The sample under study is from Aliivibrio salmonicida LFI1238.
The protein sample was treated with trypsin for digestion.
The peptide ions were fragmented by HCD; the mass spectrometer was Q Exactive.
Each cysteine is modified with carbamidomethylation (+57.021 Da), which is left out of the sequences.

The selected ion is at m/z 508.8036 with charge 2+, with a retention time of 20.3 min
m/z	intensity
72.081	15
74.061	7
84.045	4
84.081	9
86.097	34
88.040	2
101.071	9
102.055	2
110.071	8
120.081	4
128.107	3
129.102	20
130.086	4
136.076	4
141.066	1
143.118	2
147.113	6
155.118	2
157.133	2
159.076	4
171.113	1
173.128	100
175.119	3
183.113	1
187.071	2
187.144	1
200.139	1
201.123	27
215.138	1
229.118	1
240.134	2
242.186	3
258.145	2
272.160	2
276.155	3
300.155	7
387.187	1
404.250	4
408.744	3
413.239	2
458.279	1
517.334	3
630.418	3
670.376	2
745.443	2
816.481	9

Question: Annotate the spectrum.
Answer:
y1 +K	147.113
y2 +E	276.155
y3 +K	404.250
y4 +L	517.334
y5 +I	630.418
y6 +D	745.443
y7 +A	816.481
y7++	408.744
y8++ +V	458.279
b2 +TV	201.123
b3 +A	272.160
b4 +D	387.187
y1-H2O	129.102
y1-NH3	130.086
y2-H2O	258.145
b2-H2O	183.113
a1	74.061
a2	173.128
int(VA-CO)	143.118
int(AD-CO)	159.076
int(VA)	171.113
int(AD)	187.071
int(DI)	229.118
int(LK)	242.186
int(ADI)	300.155
int(ADIL)	413.239
imm(V)	72.081
imm(E-H2O)	84.045
imm(K-NH3)	84.081
imm(L/I)	86.097
imm(D)	88.040
imm(E)	102.055

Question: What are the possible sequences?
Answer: TVADILKEK - near certain, 99%

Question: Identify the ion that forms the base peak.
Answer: The ion at m/z 173.128 is a2, corresponding to the first 2 residues (TV), charge 1+, minus CO.

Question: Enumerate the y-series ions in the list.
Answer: y1, y2, y3, y4, y5, y6, y7 and y8.